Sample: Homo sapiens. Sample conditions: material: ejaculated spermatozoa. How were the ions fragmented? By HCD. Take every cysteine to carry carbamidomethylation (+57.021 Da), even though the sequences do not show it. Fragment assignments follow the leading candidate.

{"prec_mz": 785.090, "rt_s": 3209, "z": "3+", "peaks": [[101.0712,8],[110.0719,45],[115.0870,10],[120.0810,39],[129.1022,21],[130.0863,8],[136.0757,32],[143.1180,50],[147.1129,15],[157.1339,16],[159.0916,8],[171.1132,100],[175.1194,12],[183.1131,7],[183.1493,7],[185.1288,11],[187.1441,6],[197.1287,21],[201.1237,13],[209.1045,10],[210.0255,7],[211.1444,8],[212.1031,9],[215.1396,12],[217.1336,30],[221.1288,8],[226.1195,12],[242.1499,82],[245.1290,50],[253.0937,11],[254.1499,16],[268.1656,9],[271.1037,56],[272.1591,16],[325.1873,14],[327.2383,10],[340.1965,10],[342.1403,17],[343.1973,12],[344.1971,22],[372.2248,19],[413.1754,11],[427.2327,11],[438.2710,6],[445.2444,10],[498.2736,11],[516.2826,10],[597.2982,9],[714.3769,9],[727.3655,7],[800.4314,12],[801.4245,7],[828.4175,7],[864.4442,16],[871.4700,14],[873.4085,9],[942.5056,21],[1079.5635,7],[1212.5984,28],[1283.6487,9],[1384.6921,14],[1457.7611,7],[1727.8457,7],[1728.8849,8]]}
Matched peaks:
271.1037: y2 +HD
342.1403: y3 +A
413.1754: y4 +A
597.2982: y6 +AL
873.4085: y8 +FE
1212.5984: y11 +PNK
1283.6487: y12 +A
1384.6921: y13 +T
864.4442: y16(2+) +PFV
171.1132: b2 +VA
242.1499: b3 +A
253.0937: y2-H2O
438.2710: b5-H2O
143.1180: a2
157.1339: internal-AL-CO
183.1131: internal-VT-H2O
183.1493: internal-LP-CO
185.1288: internal-AL
187.1441: internal-LT-CO
197.1287: internal-LT-H2O
201.1237: internal-VT
209.1045: internal-AH
211.1444: internal-LP
212.1031: internal-PN
215.1396: internal-LT
217.1336: internal-PF-CO
245.1290: internal-PF
254.1499: internal-LTG-H2O
268.1656: internal-GLP
272.1591: internal-LTG
340.1965: internal-PNK
343.1973: internal-ALTG
344.1971: internal-PFV
445.2444: internal-PFVT
516.2826: internal-PFVTA
110.0719: H immonium
120.0810: F immonium
First choice: VAALTGLPFVTAPNKFEALAAHD
Probability correct: 95%
Formula: C109H169N27O31
Share of listed intensity explained: 72%
Bonds covered: 11 of 22
Source protein: Fumarate hydratase, mitochondrial (FH, P07954)
Location: 297-319
Protein's organism: Homo sapiens
Residues the ladder does not order: V1-A2, L4-L7, P8-V10, P13-K15, F16-E17, A18-L19, H22-D23